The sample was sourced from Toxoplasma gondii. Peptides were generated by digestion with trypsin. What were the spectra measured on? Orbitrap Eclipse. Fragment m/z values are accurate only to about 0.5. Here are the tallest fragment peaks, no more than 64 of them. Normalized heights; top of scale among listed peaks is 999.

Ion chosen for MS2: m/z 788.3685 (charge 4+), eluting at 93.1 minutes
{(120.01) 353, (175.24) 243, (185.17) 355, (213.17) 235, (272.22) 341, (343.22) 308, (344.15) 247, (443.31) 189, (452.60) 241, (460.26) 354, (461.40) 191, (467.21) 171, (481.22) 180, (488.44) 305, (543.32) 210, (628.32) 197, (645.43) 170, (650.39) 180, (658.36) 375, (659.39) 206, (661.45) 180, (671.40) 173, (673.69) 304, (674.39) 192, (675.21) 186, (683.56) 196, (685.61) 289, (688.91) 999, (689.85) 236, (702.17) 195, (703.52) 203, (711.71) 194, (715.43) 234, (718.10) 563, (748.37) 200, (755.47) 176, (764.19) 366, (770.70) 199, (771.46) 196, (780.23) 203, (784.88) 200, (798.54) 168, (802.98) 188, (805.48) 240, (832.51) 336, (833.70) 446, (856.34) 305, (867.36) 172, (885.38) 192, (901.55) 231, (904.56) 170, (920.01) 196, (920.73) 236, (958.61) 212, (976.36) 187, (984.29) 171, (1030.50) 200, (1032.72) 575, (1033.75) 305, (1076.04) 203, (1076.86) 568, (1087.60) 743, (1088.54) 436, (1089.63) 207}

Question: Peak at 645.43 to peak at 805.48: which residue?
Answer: Peak-to-peak difference 160.05; matches cysteine (C) with carbamidomethylation, residue mass 160.03.

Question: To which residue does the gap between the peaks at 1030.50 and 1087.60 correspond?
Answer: Gap 57.10: glycine (G), residue mass 57.02.

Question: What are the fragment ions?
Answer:
ion	m/z
imm(F)	120.01
y1+	175.24
y2+	272.22
y3+	343.22
y5+	543.32
b5+	645.43
y6+	658.36
y6+ 13C	659.39
y14++	715.43
y15++	764.19
b6+	805.48
y8+	901.55
b7+	904.56
b17++	976.36
y9+	1030.50
b18++	1032.72
y10+	1087.60

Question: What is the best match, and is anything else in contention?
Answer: QQQLFC[+57.0215]VAC[+57.0215]QTFLPASALGEDQDAEAPR
Certainty: almost certain
Close rivals: none in contention

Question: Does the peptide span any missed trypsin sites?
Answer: Zero missed sites.

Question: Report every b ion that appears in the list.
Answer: b5, b6, b7, b17 and b18.

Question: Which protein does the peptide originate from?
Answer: Sjogren's syndrome/scleroderma autoantigen 1 (Autoantigen p27) protein (TGME49_212260, S8GEK6), residues 65 to 92.